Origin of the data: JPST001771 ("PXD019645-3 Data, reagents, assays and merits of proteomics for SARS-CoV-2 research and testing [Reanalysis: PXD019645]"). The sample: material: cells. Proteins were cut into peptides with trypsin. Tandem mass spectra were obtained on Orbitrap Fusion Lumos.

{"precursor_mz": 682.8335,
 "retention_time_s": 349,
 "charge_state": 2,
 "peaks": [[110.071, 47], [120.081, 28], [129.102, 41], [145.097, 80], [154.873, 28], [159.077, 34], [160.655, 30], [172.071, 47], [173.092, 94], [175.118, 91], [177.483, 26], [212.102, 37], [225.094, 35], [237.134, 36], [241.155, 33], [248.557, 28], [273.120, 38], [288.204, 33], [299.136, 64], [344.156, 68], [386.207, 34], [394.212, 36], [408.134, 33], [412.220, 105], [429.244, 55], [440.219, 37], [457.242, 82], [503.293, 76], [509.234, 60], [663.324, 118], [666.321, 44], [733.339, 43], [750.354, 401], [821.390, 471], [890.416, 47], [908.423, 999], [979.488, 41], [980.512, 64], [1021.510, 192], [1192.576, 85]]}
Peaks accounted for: 175.12 = y1 +R | 288.20 = y2 +L | 503.29 = y5 +GSA | 663.32 = y6 +C[+57.0215] | 750.35 = y7 +S | 821.39 = y8 +A | 908.42 = y9 +S | 1021.51 = y10 +L | 1192.58 = y12 +GN | 173.09 = b2 +AT | 344.16 = b4 +GN | 457.24 = b5 +L | 429.24 = y4-NH3 | 890.42 = y9-H2O | 212.10 = b3-H2O | 440.22 = b5-NH3 | 145.10 = a2 | 159.08 = internal TG | 172.07 = internal GN | 273.12 = internal TGN
Shortlist: {"ATGNLSASC[+57.0215]GSALR": "99%"}
Modified residues: carbamidomethylation on C9
Molecular formula: C53H93N19O21S
Precursor mass error: +0.8 ppm
Share of listed intensity explained: 78%
Cleavages seen: 9 of 13
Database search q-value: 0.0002
Neutral mass: 1363.652 Da
Stretches of unproven order: A1-T2, G3-N4, G10-A12